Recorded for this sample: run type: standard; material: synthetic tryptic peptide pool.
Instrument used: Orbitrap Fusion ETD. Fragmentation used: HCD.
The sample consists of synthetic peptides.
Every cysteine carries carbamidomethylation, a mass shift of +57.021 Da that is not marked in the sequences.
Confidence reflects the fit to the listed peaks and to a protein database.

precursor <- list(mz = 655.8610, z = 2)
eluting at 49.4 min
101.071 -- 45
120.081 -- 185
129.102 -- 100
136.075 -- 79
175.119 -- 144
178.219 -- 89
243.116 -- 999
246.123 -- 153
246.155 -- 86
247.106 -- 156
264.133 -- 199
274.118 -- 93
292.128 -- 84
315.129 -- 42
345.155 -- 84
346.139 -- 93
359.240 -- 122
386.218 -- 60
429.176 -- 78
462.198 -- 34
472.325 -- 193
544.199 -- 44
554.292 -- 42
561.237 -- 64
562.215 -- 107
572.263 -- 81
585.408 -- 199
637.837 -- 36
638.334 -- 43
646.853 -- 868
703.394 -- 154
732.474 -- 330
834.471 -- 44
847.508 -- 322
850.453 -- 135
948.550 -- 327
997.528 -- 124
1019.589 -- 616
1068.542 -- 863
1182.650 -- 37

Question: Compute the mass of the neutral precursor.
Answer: By the relation M = (m/z − 1.00728) × 2, M is 1309.707 Da.

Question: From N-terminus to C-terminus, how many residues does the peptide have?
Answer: The peptide is 11 residues long.

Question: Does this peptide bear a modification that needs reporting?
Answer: No, none.

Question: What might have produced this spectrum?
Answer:
  QYATDFLLLAR, firm

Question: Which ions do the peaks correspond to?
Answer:
y1	175.119
y2	246.155
y3	359.240
y4	472.325
y5	585.408
y6	732.474
y7	847.508
y8	948.550
y9	1019.589
y10	1182.650
b2	292.128
b2-18	274.118
b3-18	345.155
b3-17	346.139
b5-18	561.237
b5-17	562.215
a1	101.071
a2	264.133
p-18(2+)	646.853
imm F	120.081
imm Y	136.075
Probably co-isolated: DAQFFGLCVVR, charge 2, m/z 656.33; its peaks: b3 315.129, b4 462.198, y6 703.394, y7 850.453, y8 997.528